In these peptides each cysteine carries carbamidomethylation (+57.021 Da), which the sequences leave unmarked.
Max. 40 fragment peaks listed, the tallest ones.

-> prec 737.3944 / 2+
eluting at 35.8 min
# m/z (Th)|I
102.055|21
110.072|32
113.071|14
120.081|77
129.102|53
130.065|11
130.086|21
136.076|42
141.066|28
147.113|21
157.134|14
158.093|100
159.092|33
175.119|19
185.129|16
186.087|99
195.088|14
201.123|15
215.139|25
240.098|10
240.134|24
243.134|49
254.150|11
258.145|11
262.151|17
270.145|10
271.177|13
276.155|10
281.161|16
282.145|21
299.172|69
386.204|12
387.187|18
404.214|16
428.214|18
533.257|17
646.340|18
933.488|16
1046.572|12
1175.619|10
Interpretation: NALELSSLLEQEK - 99%
Modified residues: none
Molecular formula: C63H108N16O24
Monoisotopic mass: 1472.7722 Da
Precursor mass error: +1.4 ppm
Share of listed intensity explained: 68%
Bond coverage: 9 of 12
Precursor neutral mass: 1472.774 Da
Marked peaks: 147.113 is y1 +K, 276.155 is y2 +E, 404.214 is y3 +Q, 533.257 is y4 +E, 646.340 is y5 +L, 933.488 is y8 +SSL, 1046.572 is y9 +L, 1175.619 is y10 +E, 186.087 is b2 +NA, 299.172 is b3 +L, 428.214 is b4 +E, 129.102 is y1-18, 130.086 is y1-17, 258.145 is y2-18, 386.204 is y3-18, 387.187 is y3-17, 281.161 is b3-18, 282.145 is b3-17, 158.093 is a2, 271.177 is a3, 157.134 is internal AL-28, 185.129 is internal AL, 201.123 is internal LS, 215.139 is internal LE-28, 243.134 is internal LE, 102.055 is E immonium

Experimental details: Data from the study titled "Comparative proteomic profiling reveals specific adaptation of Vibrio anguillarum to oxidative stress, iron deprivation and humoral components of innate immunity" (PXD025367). Sample origin: Vibrio anguillarum. Protein digestion was performed with trypsin. Acquisition details: instrument Q Exactive, fragmentation HCD.